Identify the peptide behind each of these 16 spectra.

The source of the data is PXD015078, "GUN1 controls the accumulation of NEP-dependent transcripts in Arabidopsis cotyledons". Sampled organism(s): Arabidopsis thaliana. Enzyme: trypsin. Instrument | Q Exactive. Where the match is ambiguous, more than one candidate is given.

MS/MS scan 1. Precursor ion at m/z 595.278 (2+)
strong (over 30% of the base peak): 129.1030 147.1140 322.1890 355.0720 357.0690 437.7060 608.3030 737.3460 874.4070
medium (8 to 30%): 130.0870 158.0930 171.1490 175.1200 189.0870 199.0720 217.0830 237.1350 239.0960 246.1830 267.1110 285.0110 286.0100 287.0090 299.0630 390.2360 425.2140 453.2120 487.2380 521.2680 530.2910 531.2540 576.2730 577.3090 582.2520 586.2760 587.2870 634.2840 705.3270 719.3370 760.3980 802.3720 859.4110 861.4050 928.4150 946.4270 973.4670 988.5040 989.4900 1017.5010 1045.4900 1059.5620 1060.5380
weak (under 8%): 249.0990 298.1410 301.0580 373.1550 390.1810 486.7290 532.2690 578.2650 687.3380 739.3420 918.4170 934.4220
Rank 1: DTVHESSSATR, 99%
Formula: C46H76N16O21 | Theoretical neutral mass: 1188.5371 Da | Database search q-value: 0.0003
Identified fragments: y1 +R (175.1200); y5 (521.2680); y6 +S (608.3030); y7 +E (737.3460); y8 +H (874.4070); y8^2 (437.7060); y9 +V (973.4670); y9^2 (487.2380); b2 +DT (217.0830); b4 +VH (453.2120); b5 +E (582.2520); y1-17 (158.0930); y7-18 (719.3370); b2-18 (199.0720); b3-18 (298.1410); a2 (189.0870); a4 (425.2140); parent-18^2 (586.2760)

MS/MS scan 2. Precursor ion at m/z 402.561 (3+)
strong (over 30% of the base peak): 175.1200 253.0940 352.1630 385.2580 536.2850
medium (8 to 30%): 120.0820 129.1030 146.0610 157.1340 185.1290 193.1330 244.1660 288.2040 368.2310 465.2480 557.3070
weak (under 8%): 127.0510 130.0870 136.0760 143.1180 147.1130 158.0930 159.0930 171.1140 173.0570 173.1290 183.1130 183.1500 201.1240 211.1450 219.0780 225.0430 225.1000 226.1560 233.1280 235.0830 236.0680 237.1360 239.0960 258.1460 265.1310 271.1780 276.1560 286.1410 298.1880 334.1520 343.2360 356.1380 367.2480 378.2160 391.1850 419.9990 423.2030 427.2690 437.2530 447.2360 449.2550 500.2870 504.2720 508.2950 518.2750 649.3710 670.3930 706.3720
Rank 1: DHVIALGDPLR, 99%
Formula: C53H88N16O16 | Theoretical neutral mass: 1204.6564 Da | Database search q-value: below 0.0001
Identified fragments: y1 +R (175.1200); y2 +L (288.2040); y3 +P (385.2580); y3^2 (193.1330); y4 +D (500.2870); y5 +G (557.3070); y6 +L (670.3930); b2 +DH (253.0940); b2^2 (127.0510); b3 +V (352.1630); b4 +I (465.2480); b4^2 (233.1280); b5 +A (536.2850); b6 +L (649.3710); y1-17 (158.0930); y2-17 (271.1780); y3-18 (367.2480); y3-17 (368.2310); b2-18 (235.0830); b3-18 (334.1520); b4-18 (447.2360); b5-18 (518.2750); a2 (225.1000); a4 (437.2530); internal LG-28 (143.1180); internal IA-28 (157.1340); internal LG (171.1140); internal GD (173.0570); internal PL-28 (183.1500); internal IA (185.1290); internal PL (211.1450); internal HV (237.1360); internal LGD (286.1410)

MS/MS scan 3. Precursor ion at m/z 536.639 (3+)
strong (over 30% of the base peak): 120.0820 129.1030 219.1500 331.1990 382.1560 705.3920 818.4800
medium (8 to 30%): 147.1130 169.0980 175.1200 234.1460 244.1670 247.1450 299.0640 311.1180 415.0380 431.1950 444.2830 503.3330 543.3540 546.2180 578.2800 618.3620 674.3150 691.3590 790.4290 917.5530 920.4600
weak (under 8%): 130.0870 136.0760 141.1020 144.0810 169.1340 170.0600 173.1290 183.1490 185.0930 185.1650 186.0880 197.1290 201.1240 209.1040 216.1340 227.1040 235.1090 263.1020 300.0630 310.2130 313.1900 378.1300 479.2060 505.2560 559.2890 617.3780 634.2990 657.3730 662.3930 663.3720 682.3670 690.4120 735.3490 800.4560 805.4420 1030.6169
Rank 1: [Acetyl]-MHAPVLVLSDSLKR, 99%
Formula: C71H122N20O20S | Theoretical neutral mass: 1606.8865 Da | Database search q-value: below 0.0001
Identified fragments: y1 +R (175.1200); y4 +SLK (503.3330); y5 +D (618.3620); y6 +S (705.3920); y7 +L (818.4800); y8 +V (917.5530); y9 +L (1030.6169); b2 +[Acetyl]-MH (311.1180); b3 +A (382.1560); b4 +P (479.2060); b5 +V (578.2800); b6 +L (691.3590); b7 +V (790.4290); y7-18 (800.4560); a6 (663.3720); internal PVL (310.2130)

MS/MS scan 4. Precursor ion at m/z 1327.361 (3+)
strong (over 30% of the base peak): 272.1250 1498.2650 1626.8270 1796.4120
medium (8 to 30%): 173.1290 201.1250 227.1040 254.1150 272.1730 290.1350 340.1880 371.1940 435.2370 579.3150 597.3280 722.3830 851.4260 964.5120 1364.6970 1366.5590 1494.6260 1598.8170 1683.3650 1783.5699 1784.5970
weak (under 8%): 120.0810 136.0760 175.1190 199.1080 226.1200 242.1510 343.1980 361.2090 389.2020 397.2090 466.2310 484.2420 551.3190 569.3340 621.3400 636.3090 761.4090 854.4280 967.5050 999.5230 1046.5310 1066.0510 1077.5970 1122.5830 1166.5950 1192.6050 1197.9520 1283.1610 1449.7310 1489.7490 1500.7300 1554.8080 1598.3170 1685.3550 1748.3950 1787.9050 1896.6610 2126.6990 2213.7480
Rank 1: STTVPEIGSLPGIYSFSLAWSEIQTLRPAIENPYSR, 90%
Formula: C181H279N45O56 | Theoretical neutral mass: 3979.0367 Da | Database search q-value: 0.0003
Identified fragments: y1 +R (175.1190); y5 (636.3090); y9 (1046.5310); y18^2 (1066.0510); y19^2 +L (1122.5830); y22^2 +SFS (1283.1610); y23^2 +Y (1364.6970); y25^2 +GI (1449.7310); y26^2 +P (1498.2650); y27^2 +L (1554.8080); y28^2 +S (1598.3170); y29^2 +G (1626.8270); y30^2 +I (1683.3650); y32^2 +PE (1796.4120); b3 +STT (290.1350); b4 +V (389.2020); y8-18^2 (466.2310); y26-17^2 (1489.7490); y32-17^2 (1787.9050); b3-18 (272.1250); b4-18 (371.1940); b9-18 (854.4280); b10-18 (967.5050); a4 (361.2090); internal TV-28 (173.1290); internal PE-28 (199.1080); internal TV (201.1250); internal PE (227.1040); internal IQ (242.1510); internal PEI (340.1880); internal IQT (343.1980); internal PEIG (397.2090); internal PEIGS (484.2420); imm(F) (120.0810); imm(Y) (136.0760); y28^2 13C (1598.8170)

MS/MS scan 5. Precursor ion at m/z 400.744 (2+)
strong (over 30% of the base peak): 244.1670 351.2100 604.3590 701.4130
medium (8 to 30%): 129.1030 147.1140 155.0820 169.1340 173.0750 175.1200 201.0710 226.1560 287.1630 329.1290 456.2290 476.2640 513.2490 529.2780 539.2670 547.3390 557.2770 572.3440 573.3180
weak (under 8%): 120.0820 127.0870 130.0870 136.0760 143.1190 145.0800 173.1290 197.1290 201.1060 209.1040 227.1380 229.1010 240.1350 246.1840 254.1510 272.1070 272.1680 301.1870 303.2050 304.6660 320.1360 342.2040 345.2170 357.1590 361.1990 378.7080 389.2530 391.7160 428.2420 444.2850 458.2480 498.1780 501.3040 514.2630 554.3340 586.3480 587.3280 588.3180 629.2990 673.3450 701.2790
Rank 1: VPGFRPK, 99%
Formula: C38H61N11O8 | Theoretical neutral mass: 799.4705 Da | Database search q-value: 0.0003
Identified fragments: y1 +K (147.1140); y2 +P (244.1670); y4 +FR (547.3390); y5 +G (604.3590); y6 +P (701.4130); y6^2 (351.2100); b2 +VP (197.1290); b3 +G (254.1510); y1-18 (129.1030); y1-17 (130.0870); y2-17 (227.1380); y5-17 (587.3280); a2 (169.1340); a3 (226.1560); internal PG-28 (127.0870); internal PG (155.0820); internal GFR (361.1990); imm(F) (120.0820)

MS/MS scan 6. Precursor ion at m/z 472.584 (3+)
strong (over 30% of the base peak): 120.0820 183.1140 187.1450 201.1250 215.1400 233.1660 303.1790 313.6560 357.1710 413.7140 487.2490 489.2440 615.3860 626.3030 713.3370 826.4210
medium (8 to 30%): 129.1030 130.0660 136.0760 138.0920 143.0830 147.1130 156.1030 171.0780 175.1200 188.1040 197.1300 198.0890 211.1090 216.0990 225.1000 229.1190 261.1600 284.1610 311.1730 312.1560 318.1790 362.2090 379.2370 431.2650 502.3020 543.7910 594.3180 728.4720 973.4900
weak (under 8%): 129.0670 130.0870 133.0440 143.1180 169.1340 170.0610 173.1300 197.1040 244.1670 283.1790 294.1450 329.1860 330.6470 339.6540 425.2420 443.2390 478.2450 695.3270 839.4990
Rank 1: EVTLFLSHGEQR, 99%
Formula: C62H98N18O20 | Theoretical neutral mass: 1414.7205 Da | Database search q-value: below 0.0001
Identified fragments: y1 +R (175.1200); y2 +Q (303.1790); y4 +GE (489.2440); y5 +H (626.3030); y5^2 (313.6560); y6 +S (713.3370); y6^2 (357.1710); y7 +L (826.4210); y7^2 (413.7140); y8 +F (973.4900); y8^2 (487.2490); y9^2 +L (543.7910); y10^2 +T (594.3180); b2 +EV (229.1190); y6-18 (695.3270); y8-18^2 (478.2450); b2-18 (211.1090); b3-18 (312.1560); b4-18 (425.2420); a2 (201.1250); internal TL-28 (187.1450); internal SH-28 (197.1040); internal TL-18 (197.1300); internal TL (215.1400); internal SH (225.1000); internal LF-28 (233.1660); internal LF (261.1600); internal TLF (362.2090); imm(F) (120.0820)

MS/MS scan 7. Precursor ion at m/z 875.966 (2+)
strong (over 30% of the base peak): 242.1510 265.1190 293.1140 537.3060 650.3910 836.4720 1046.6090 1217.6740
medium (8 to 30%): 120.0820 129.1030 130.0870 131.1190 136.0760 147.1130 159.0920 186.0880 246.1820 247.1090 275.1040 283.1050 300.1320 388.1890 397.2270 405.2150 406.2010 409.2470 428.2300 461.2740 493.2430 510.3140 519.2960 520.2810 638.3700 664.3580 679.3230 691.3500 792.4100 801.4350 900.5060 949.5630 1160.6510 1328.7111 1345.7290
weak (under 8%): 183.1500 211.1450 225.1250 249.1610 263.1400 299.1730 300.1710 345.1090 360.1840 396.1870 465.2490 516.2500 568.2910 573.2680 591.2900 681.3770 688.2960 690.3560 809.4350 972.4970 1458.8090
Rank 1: EYLQGNPLWLQYVK, 99%
Formula: C84H123N19O22 | Theoretical neutral mass: 1749.9090 Da | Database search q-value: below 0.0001
Identified fragments: y1 +K (147.1130); y2 +V (246.1820); y3 +Y (409.2470); y4 +Q (537.3060); y5 +L (650.3910); y6 +W (836.4720); y7 +L (949.5630); y8 +P (1046.6090); y9 +N (1160.6510); y10 +G (1217.6740); y11 +Q (1345.7290); y12 +L (1458.8090); b2 +EY (293.1140); b3 +L (406.2010); y1-18 (129.1030); y1-17 (130.0870); y4-18 (519.2960); y4-17 (520.2810); y11-17 (1328.7111); b2-18 (275.1040); b3-18 (388.1890); b4-18 (516.2500); b5-18 (573.2680); b6-17 (688.2960); a2 (265.1190); internal PL-28 (183.1500); internal QG (186.0880); internal PL (211.1450); internal LQ (242.1510); internal YV (263.1400); internal LQG (299.1730); internal QGN (300.1320); internal LW (300.1710); internal PLW (397.2270); internal YLQ (405.2150); internal WLQ (428.2300); internal PLWL (510.3140); internal PLWLQ (638.3700); internal PLWLQY (801.4350); imm(Y) (136.0760); imm(W) (159.0920)

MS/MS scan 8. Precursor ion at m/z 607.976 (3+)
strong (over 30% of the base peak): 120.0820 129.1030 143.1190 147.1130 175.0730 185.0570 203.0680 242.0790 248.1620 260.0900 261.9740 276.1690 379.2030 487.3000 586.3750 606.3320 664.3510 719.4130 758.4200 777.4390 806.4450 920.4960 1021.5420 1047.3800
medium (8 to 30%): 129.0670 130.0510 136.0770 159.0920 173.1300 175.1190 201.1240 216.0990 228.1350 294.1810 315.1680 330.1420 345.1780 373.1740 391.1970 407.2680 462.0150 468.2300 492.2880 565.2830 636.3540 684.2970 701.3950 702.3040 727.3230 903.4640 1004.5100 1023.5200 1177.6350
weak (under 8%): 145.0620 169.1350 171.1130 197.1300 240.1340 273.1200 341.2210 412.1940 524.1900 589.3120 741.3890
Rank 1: DSGIGSQGVTNSINLMTK, 99%
Formula: C74H128N22O29S | Theoretical neutral mass: 1820.8938 Da | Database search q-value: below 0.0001
Identified fragments: y1 +K (147.1130); y2 +T (248.1620); y3 +M (379.2030); y4 +L (492.2880); y5 +N (606.3320); y6 +I (719.4130); y7 +S (806.4450); y8 +N (920.4960); y9 +T (1021.5420); y11 +GV (1177.6350); y11^2 (589.3120); b2 +DS (203.0680); b3 +G (260.0900); b4 +I (373.1740); b8 (702.3040); y1-18 (129.1030); y6-18 (701.3950); y8-17 (903.4640); y9-17 (1004.5100); b2-18 (185.0570); b3-18 (242.0790); b8-18 (684.2970); a2 (175.0730); a4 (345.1780); internal GI-28 (143.1190); internal SG (145.0620); internal GI (171.1130); internal VT-28 (173.1300); internal VT (201.1240); internal SQ (216.0990); internal IN (228.1350); internal GSQ (273.1200); internal VTN (315.1680); internal GSQG (330.1420); internal INL (341.2210)

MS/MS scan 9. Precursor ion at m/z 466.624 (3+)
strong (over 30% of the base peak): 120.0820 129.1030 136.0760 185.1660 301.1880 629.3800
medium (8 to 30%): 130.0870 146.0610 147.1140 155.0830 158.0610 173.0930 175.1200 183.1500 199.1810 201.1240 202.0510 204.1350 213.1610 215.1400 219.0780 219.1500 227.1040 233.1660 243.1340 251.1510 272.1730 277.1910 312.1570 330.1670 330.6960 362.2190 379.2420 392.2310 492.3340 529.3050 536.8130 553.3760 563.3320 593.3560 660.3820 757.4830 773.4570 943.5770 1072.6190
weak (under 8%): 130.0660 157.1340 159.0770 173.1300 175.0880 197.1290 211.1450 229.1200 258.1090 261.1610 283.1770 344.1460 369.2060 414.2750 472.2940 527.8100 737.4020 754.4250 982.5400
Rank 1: VIIESVKPFLPR, 99%
Formula: C67H112N16O16 | Theoretical neutral mass: 1396.8442 Da | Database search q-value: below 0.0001
Identified fragments: y1 +R (175.1200); y2 +P (272.1730); y5 +PFL (629.3800); y6 +K (757.4830); y6^2 (379.2420); y8 +SV (943.5770); y8^2 (472.2940); y9 +E (1072.6190); y9^2 (536.8130); y10^2 +I (593.3560); b2 +VI (213.1610); y9-18^2 (527.8100); a2 (185.1660); internal IES-18 (312.1570); internal IES (330.1670); imm(F) (120.0820)

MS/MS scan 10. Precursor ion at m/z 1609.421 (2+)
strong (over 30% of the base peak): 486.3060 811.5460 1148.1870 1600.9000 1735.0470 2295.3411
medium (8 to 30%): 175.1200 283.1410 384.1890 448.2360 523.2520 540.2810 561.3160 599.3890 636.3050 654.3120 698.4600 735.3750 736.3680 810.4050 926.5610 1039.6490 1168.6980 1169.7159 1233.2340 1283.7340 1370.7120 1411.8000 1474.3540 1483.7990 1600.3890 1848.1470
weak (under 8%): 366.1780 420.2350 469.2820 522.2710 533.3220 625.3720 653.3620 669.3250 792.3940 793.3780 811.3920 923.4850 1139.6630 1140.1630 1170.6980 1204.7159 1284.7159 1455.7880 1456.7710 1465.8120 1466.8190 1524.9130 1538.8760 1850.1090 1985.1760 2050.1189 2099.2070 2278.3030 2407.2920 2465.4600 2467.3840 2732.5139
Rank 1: [Acetyl]-VEPANTVGIPVNHIPLLKDELDIVIPTIR, 99%
Formula: C147H245N37O43 | Theoretical neutral mass: 3216.8122 Da | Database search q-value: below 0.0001 | Protein match: UDP-arabinopyranose mutase 1 (RGP1, Q9SRT9) | Residues: 2-30
Identified fragments: y1 +R (175.1200); y4 +PTI (486.3060); y5 +I (599.3890); y6 +V (698.4600); y7 +I (811.5460); y8 +D (926.5610); y9 +L (1039.6490); y10 +E (1168.6980); y11 +D (1283.7340); y12 +K (1411.8000); y13 +L (1524.9130); y15 +PL (1735.0470); y16 +I (1848.1470); y17 +H (1985.1760); y18 +N (2099.2070); y20 +PV (2295.3411); y20^2 (1148.1870); y21^2 +I (1204.7159); y22 +G (2465.4600); y22^2 (1233.2340); y27^2 (1474.3540); y28^2 +E (1538.8760); b6 (654.3120); b8 +VG (810.4050); b9 +I (923.4850); b13 (1370.7120); b14 +I (1483.7990); b19 (2050.1189); b22 +ELD (2407.2920); b25 +IVI (2732.5139); b27^2 +PT (1465.8120); y4-17 (469.2820); y20-17 (2278.3030); y20-17^2 (1139.6630); b6-18 (636.3050); b7-18 (735.3750); b8-18 (792.3940); b8-17 (793.3780); parent-18^2 (1600.3890); parent-17^2 (1600.9000); internal PAN (283.1410); internal PANT (384.1890); internal PANTVG (540.2810); internal PVNHI (561.3160); y20-17^2 13C (1140.1630)

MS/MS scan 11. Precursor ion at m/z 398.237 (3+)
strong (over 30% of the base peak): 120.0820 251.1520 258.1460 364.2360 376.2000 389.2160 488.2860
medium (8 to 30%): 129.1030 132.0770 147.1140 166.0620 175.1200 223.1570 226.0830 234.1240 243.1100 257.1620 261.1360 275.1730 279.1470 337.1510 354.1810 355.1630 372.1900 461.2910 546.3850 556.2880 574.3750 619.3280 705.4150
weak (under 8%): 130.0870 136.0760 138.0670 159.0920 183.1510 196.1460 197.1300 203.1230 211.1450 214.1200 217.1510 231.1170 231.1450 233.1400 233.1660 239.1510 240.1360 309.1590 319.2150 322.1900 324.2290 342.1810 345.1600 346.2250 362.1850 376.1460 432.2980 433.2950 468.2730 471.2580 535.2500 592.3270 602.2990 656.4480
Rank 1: LHLPLMVNQK, 99%
Formula: C54H93N15O13S | Theoretical neutral mass: 1191.6798 Da | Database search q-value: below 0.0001
Identified fragments: y1 +K (147.1140); y2 +Q (275.1730); y3 +N (389.2160); y4 +V (488.2860); y5 +M (619.3280); b2 +LH (251.1520); b3 +L (364.2360); b4 +P (461.2910); b5 +L (574.3750); b6 +M (705.4150); y1-18 (129.1030); y1-17 (130.0870); y2-18 (257.1620); y2-17 (258.1460); y3-17 (372.1900); y4-17 (471.2580); y5-17 (602.2990); b2-18 (233.1400); b3-18 (346.2250); a2 (223.1570); a4 (433.2950); internal LP-28 (183.1510); internal MV-28 (203.1230); internal LP (211.1450); internal VN (214.1200); internal MV (231.1170); internal NQ (243.1100); internal LPL (324.2290); internal VNQ (342.1810); internal MVN (345.1600)

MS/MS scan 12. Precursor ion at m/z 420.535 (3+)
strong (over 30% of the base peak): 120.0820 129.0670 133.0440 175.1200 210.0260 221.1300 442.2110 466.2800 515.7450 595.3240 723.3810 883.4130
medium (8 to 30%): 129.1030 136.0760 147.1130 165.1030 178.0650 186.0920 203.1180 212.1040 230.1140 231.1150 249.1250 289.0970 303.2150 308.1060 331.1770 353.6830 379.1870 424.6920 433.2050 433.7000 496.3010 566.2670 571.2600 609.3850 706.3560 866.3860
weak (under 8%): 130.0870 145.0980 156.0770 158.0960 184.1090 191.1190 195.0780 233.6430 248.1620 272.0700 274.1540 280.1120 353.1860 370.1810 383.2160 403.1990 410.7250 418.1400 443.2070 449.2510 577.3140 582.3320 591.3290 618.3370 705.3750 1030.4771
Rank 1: GATFC[Carbamidomethyl]QEYKR, 99%
Formula: C54H82N16O17S | Theoretical neutral mass: 1258.5765 Da | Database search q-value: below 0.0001
Identified fragments: y1 +R (175.1200); y2 +K (303.2150); y3 +Y (466.2800); y3^2 (233.6430); y4 +E (595.3240); y5 +Q (723.3810); y6 +C[Carbamidomethyl] (883.4130); y6^2 (442.2110); y7 +F (1030.4771); y7^2 (515.7450); y8^2 +T (566.2670); b2 +GA (129.0670); b3 +T (230.1140); y3-17 (449.2510); y4-18 (577.3140); y5-18 (705.3750); y5-17 (706.3560); y5-18^2 (353.1860); y5-17^2 (353.6830); y6-17 (866.3860); y6-18^2 (433.2050); y6-17^2 (433.7000); b3-18 (212.1040); internal TF-28 (221.1300); internal TF-18 (231.1150); internal TF (249.1250); internal FC[Carbamidomethyl]-28 (280.1120); internal C[Carbamidomethyl]Q (289.0970); internal FC[Carbamidomethyl] (308.1060); internal C[Carbamidomethyl]QE (418.1400); imm(F) (120.0820); imm(C(cam)) (133.0440); imm(Y) (136.0760)

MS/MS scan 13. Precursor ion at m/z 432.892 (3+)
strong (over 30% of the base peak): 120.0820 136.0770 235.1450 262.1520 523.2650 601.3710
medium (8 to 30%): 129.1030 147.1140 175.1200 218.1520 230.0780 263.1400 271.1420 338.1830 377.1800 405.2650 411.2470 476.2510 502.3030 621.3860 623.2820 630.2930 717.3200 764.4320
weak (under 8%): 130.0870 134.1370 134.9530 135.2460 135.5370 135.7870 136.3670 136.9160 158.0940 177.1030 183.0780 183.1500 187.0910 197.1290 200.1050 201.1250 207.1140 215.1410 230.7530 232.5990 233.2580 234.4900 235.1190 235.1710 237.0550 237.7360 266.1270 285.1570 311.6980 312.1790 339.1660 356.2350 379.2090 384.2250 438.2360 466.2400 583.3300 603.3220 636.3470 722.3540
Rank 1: AGHIEDVVVDSR, 90%
Formula: C54H89N17O20 | Theoretical neutral mass: 1295.6470 Da | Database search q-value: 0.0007
Identified fragments: y1 +R (175.1200); y2 +S (262.1520); y3 +D (377.1800); y4 +V (476.2510); b3 +AGH (266.1270); b4 +I (379.2090); b6 +ED (623.2820); b7 +V (722.3540); y1-17 (158.0940)

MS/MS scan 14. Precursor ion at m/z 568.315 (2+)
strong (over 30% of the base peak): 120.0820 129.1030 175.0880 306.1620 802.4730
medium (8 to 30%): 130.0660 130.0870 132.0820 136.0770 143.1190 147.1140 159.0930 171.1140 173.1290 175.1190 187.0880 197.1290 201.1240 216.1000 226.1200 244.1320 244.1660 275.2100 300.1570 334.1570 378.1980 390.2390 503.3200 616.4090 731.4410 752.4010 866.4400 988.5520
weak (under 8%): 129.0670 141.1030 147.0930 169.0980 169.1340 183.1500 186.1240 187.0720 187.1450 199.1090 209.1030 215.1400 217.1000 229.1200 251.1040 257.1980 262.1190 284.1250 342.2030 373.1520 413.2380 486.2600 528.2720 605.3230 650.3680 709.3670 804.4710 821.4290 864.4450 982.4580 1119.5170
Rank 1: FWADLIDKK, 99%
Formula: C55H82N12O14 | Theoretical neutral mass: 1134.6073 Da | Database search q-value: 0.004
Identified fragments: y1 +K (147.1140); y2 +K (275.2100); y3 +D (390.2390); y4 +I (503.3200); y5 +L (616.4090); y6 +D (731.4410); y7 +A (802.4730); y8 +W (988.5520); b2 +FW (334.1570); y1-18 (129.1030); y1-17 (130.0870); y2-18 (257.1980); b8-18^2 (486.2600); a2 (306.1620); internal AD (187.0720); internal DL-28 (201.1240); internal DL (229.1200); internal DK (244.1320); internal ADL (300.1570); internal DLI (342.2030); internal WAD (373.1520); imm(F) (120.0820); imm(W) (159.0930)

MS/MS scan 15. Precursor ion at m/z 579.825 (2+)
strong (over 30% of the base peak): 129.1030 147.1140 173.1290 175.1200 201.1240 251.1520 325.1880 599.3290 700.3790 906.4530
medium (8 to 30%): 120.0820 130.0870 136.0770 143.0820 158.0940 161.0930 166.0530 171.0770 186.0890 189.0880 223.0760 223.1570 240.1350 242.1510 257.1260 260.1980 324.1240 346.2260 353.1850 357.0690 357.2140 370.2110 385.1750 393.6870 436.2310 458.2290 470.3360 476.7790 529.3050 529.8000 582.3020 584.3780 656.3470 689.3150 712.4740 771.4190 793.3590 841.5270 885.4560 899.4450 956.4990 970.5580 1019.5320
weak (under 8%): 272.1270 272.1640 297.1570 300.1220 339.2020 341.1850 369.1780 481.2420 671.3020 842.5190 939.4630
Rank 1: TSEEKNPIIK, 99%
Formula: C50H87N13O18 | Theoretical neutral mass: 1157.6292 Da | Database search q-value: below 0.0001
Identified fragments: y1 +K (147.1140); y2 +I (260.1980); y4 +PI (470.3360); y5 +N (584.3780); y6 +K (712.4740); y7 +E (841.5270); y8 +E (970.5580); y9^2 +S (529.3050); b2 +TS (189.0880); b6 (689.3150); b7^2 +P (393.6870); b8 +I (899.4450); y1-18 (129.1030); y1-17 (130.0870); y8-18^2 (476.7790); b2-18 (171.0770); b3-18 (300.1220); b6-18 (671.3020); b7-17^2 (385.1750); a2 (161.0930); internal NPI (325.1880)

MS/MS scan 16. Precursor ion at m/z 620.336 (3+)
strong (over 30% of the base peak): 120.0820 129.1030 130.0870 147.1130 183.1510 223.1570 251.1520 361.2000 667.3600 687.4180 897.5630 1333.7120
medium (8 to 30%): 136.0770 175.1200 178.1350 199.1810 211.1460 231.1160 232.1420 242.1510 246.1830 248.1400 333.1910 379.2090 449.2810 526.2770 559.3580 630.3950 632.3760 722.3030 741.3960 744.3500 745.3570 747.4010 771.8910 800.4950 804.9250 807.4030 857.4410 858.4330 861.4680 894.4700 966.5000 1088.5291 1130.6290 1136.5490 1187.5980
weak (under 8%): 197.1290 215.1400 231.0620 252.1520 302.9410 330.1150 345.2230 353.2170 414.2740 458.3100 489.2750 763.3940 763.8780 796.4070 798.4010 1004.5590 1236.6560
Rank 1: HLQFPSFADRLETAVK, 99%
Formula: C85H131N23O24 | Theoretical neutral mass: 1857.9737 Da | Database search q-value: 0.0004
Identified fragments: y1 +K (147.1130); y2 +V (246.1830); y11 (1236.6560); y12 +P (1333.7120); y12^2 (667.3600); y14^2 +QF (804.9250); y15^2 +L (861.4680); b2 +HL (251.1520); b3 +Q (379.2090); b4 +F (526.2770); b7 +PSF (857.4410); b13^2 (771.8910); b14^2 +A (807.4030); y1-18 (129.1030); y1-17 (130.0870); y14-17^2 (796.4070); b3-18 (361.2000); b14-18^2 (798.4010); a2 (223.1570); internal LQ (242.1510); imm(F) (120.0820)